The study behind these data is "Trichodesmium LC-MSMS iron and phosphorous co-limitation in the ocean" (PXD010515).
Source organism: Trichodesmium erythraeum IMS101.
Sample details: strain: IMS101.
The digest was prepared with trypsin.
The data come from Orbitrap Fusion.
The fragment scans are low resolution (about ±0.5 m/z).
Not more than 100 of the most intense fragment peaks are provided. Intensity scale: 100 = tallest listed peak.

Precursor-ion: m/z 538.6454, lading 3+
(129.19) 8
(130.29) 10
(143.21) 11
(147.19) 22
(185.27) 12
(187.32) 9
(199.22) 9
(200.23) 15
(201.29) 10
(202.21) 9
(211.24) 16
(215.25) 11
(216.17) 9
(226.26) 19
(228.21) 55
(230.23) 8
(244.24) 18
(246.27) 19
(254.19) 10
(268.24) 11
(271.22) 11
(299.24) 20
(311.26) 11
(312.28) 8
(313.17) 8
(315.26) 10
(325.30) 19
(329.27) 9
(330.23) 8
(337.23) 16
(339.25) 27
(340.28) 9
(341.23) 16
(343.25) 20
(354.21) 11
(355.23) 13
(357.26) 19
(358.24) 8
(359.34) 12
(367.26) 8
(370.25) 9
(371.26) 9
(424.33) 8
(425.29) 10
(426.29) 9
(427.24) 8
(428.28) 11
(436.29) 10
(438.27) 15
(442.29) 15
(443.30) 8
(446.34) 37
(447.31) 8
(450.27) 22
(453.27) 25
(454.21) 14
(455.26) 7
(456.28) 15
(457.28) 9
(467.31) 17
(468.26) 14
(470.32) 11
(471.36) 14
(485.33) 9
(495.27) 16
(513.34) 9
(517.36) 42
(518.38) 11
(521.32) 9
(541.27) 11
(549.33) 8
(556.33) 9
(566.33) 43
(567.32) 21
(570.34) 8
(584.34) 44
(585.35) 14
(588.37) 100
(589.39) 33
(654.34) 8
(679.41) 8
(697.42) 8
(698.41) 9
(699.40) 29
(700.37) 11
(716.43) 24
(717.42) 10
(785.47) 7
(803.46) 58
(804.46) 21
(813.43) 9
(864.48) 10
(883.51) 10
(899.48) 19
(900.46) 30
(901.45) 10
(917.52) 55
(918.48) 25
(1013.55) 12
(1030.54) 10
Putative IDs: {"VQAATLINSQAASLVK": "very high"}
Modifications: none
Elemental formula: C70H124N20O23
Calculated mass: 1612.9148 Da
Precursor error: -0.3 ppm
Backbone bonds with an ion: 14 of 15
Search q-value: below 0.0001
Protein's organism: Trichodesmium erythraeum
Order taken from the database: V1-Q2
Peak labels:
129.19  y1-H2O
147.19  y1
228.21  b2
246.27  y2
271.22  a3
299.24  b3
359.34  y3
370.25  b4
428.28  y4-H2O
446.34  y4
447.31  y4+i
453.27  b5-H2O
471.36  b5
517.36  y5
518.38  y5+i
549.33  b11(2+)
566.33  b6-H2O
570.34  y6-H2O
584.34  b6
585.35  b6+i
588.37  y6
589.39  y6+i
679.41  b7-H2O
697.42  b7
698.41  y7-H2O
699.40  y7-NH3
700.37  y7-NH3+i
716.43  y7
717.42  y7+i
785.47  y8-H2O
803.46  y8
804.46  y8+i
900.46  y9-NH3
901.45  y9-NH3+i
917.52  y9
918.48  y9+i
1030.54  y10